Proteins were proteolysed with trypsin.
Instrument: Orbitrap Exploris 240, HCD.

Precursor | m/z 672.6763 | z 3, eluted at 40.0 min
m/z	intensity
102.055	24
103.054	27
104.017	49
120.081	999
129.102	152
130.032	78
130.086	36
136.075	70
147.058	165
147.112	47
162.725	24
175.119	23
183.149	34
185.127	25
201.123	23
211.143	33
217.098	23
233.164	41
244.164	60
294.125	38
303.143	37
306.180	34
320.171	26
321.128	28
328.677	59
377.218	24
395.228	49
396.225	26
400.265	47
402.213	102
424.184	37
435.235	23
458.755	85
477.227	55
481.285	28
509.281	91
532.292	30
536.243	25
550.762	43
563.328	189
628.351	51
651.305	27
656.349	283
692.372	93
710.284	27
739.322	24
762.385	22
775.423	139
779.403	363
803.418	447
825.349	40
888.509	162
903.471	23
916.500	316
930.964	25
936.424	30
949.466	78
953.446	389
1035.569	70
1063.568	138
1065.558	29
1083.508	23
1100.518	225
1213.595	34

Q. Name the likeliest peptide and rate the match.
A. RPPSAFFLFC[Propionamide]SEYRPK - 90%

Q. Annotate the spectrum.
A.
102.055	imm(E)
120.081	imm(F)
129.102	y1-H2O
130.086	y1-NH3
136.075	imm(Y)
147.112	y1
244.164	y2
320.171	int(YR)
328.677	b6²⁺
400.265	y3
402.213	b7²⁺
458.755	b8²⁺
477.227	y7²⁺
481.285	a5
509.281	b5
532.292	b9²⁺
536.243	int(SEYR)
550.762	y8²⁺
563.328	y4
628.351	a6
656.349	b6
692.372	y5
775.423	a7
779.403	y6
803.418	b7
888.509	a8
916.500	b8
936.424	y7-NH3
953.446	y7
1035.569	a9
1063.568	b9
1100.518	y8
1213.595	y9

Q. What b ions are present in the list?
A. b5, b6, b7, b8 and b9.